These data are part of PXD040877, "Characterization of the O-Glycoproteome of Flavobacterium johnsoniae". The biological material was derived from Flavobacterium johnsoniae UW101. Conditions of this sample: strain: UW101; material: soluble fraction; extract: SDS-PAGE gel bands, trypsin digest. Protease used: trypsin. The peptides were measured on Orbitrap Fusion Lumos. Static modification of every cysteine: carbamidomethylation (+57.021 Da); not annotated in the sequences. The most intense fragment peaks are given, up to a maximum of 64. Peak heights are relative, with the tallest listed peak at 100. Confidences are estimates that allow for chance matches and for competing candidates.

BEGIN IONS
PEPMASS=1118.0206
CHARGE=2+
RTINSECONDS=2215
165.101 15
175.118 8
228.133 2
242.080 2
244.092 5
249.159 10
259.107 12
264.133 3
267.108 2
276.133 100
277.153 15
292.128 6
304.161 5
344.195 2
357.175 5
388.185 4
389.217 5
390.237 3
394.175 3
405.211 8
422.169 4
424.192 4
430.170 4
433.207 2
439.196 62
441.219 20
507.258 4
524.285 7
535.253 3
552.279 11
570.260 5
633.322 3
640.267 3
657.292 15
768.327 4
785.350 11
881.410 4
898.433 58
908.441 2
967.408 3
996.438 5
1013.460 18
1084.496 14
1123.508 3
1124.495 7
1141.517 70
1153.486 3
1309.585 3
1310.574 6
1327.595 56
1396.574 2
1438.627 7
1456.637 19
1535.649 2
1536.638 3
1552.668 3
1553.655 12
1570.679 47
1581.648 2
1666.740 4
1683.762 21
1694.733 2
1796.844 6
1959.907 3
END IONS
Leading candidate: FQYLINEWGADLQSEHER [firm]
Modified residues: none; Monoisotopic mass: 2234.0392 Da; Precursor mass error: -5.6 ppm; Share of listed intensity explained: 92%; Cleavages seen: 16 of 17; Source protein: Asparagine--tRNA ligase (asnC, A5FME6); Protein positions: 337-354; Neutral mass: 2234.027 Da
Fragment matches: y1 = 175.118 | internal IN = 228.133 | internal NE = 244.092 | internal YL-28 = 249.159 | b2-17 = 259.107 | internal QY-28 = 264.133 | internal EH = 267.108 | b2 = 276.133 | internal YL = 277.153 | internal QY = 292.128 | y2 = 304.161 | internal INE = 357.175 | internal YLI = 390.237 | internal QYL = 405.211 | b3-17 = 422.169 | y3-17 = 424.192 | internal NEW = 430.170 | b3 = 439.196 | y3 = 441.219 | a4 = 524.285 | b4-17 = 535.253 | b4 = 552.279 | y4 = 570.260 | y5-17 = 640.267 | y5 = 657.292 | y6-17 = 768.327 | y6 = 785.350 | y7-17 = 881.410 | y7 = 898.433 | b7 = 908.441 | y8-17 = 996.438 | y8 = 1013.460 | y9 = 1084.496 | y10-18 = 1123.508 | y10-17 = 1124.495 | y10 = 1141.517 | y11-18 = 1309.585 | y11-17 = 1310.574 | y11 = 1327.595 | y12-18 = 1438.627 | y12 = 1456.637 | y13-18 = 1552.668 | y13-17 = 1553.655 | y13 = 1570.679 | y14-17 = 1666.740 | y14 = 1683.762 | y15 = 1796.844 | y16 = 1959.907